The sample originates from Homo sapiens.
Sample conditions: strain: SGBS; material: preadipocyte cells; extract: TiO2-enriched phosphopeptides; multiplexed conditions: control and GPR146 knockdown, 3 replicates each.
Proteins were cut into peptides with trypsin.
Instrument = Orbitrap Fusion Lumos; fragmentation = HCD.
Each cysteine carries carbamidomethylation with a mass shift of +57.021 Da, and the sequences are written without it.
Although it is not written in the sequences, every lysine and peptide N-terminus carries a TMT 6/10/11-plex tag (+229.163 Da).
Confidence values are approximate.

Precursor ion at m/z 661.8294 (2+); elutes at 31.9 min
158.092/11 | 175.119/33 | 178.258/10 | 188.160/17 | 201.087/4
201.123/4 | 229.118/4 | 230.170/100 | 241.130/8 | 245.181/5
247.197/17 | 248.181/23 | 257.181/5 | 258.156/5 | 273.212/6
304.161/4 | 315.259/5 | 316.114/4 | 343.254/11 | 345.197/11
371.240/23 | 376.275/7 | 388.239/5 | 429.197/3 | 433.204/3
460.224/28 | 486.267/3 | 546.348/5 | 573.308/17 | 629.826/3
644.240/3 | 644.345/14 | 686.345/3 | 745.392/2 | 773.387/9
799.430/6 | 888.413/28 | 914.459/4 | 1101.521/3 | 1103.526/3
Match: DN(+0.98)LAEDIM(+15.99)R
Assignment confidence: almost certain
Modified residues: deamidation on N2 and oxidation on M8; Formula: C51[13C]4H92N13[15N]O21S; Monoisotopic mass: 1321.6387 Da; Error: +4.2 ppm; Share of listed intensity explained: 67%; Bonds covered: 7 of 8; From protein: Vimentin (VIM, P08670); Position in protein: 176-184; Organism: Homo sapiens; Stretches of unproven order: I7-M8
Ion assignments: y1-NH3 = 158.092, y1 = 175.119, intact tag = 230.170, y2-CH4SO = 258.156, internal AED = 316.114, b1 = 345.197, y3-CH4SO = 371.240, internal N(+0.98)LAE = 429.197, b2 = 460.224, y4-CH4SO = 486.267, b3 = 573.308, p-CH4SO(2+) = 629.826, b4 = 644.345, y6-CH4SO = 686.345, a5 = 745.392, b5 = 773.387, y7-CH4SO = 799.430, b6 = 888.413, y8-CH4SO = 914.459